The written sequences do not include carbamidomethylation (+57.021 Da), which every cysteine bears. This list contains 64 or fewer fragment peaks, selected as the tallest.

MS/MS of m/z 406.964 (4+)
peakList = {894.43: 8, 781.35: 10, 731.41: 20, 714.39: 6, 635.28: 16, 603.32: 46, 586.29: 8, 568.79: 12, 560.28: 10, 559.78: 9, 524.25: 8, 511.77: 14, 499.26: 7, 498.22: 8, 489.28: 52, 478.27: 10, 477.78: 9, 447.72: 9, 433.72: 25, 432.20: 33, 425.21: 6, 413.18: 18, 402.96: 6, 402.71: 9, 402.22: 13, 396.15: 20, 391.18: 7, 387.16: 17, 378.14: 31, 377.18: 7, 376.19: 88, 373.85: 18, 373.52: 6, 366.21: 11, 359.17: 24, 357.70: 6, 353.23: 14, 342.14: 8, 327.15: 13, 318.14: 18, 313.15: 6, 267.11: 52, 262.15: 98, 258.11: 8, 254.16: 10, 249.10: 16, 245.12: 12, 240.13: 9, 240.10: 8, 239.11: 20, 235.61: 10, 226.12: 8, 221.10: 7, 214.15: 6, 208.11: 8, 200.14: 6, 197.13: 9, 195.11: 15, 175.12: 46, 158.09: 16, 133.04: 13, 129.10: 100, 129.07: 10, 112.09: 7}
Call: HQ(deam)EKEQIKNLNSR [98%]
PTMs: deamidation on Q2 | Theoretical neutral mass: 1623.8329 Da | Matched intensity: 66% | Bonds covered: 11 of 12 | Neutral mass: 1623.827 Da | Stretches of unproven order: H1-Q2
Peak assignments: 262.15 is y2+ | 376.19 is y3+ | 489.28 is y4+ | 267.11 is b2+ | 603.32 is y5+ | 175.12 is y1+ | 378.14 is b3-H2O+ | 359.17 is y3-NH3+ | 239.11 is a2+ | 731.41 is y6+ | 396.15 is b3+ | 318.14 is b5-H2O++ | 249.10 is b2-H2O+ | 635.28 is b5-H2O+ | 158.09 is y1-NH3+ | 511.77 is b8++ | 327.15 is b5++ | 245.12 is y2-NH3+ | 568.79 is b9++ | 366.21 is y6++ | 560.28 is b9-NH3++ | 781.35 is b6+ | 478.27 is y8-NH3++ | 402.71 is precursor-NH3++++ | 447.72 is b7++ | 559.78 is b9-H2O++ | 477.78 is y8-H2O++ | 586.29 is y5-NH3+ | 258.11 is internal-EQ | 524.25 is b4+ | 894.43 is b7+ | 240.10 is internal-EQ-H2O | 112.09 is imm(R-NH3) | 391.18 is b6++ | 402.96 is precursor-NH3++++ iso1 | 357.70 is y6-NH3++ | 714.39 is y6-NH3+

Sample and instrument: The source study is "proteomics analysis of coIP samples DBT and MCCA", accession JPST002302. The specimen is from Mus musculus. The sample: treatment: anti-MCCA antibody pull-down. The protein sample was treated with trypsin for digestion. These are HCD spectra acquired on Q Exactive.